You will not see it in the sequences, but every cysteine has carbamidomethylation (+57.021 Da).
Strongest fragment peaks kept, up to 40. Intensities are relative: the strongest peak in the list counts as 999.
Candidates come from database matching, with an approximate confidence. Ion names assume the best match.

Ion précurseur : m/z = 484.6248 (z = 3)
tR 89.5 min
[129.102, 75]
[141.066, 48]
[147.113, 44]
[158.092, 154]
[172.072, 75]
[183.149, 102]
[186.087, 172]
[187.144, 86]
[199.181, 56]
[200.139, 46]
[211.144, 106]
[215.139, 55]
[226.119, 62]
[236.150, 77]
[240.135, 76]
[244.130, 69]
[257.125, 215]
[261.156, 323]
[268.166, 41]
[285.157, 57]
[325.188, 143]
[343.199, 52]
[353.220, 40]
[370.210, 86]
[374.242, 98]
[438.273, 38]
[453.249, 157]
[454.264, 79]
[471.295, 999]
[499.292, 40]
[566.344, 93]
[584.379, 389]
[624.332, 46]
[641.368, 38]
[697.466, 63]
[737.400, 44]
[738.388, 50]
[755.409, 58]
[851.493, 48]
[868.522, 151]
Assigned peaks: 147.113 y1, 261.156 y2, 374.242 y3, 471.295 y4, 236.150 y4++, 584.379 y5, 697.466 y6, 868.522 y8, 186.087 b2, 257.125 b3, 370.210 b4, 641.368 b7, 755.409 b8, 129.102 y1-H2O, 244.130 y2-NH3, 454.264 y4-NH3, 851.493 y8-NH3, 453.249 b5-H2O, 624.332 b7-NH3, 737.400 b8-H2O, 738.388 b8-NH3, 158.092 a2, 172.072 GN internal, 183.149 LP-CO internal, 187.144 LT-CO internal, 211.144 LP internal, 215.139 LT internal, 285.157 IGN internal, 325.188 PLN internal, 438.273 NILP internal
Top hit: NAALTIGNILPLNK
How sure: 99%
Calculated monoisotopic mass: 1450.8508 Da | Mass error: +1.2 ppm | From protein: Ribosomal protein RPL8 (RPL8, A0A125YV57) | Location: 93-106 | Species: Toxoplasma gondii

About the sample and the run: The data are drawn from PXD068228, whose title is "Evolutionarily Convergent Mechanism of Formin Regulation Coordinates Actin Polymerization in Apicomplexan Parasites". The sample material stems from Toxoplasma gondii ME49. Sample details: strain: ME49; extract: in-gel tryptic digest. For digestion, trypsin was used. Tandem mass spectra were obtained on Orbitrap Eclipse.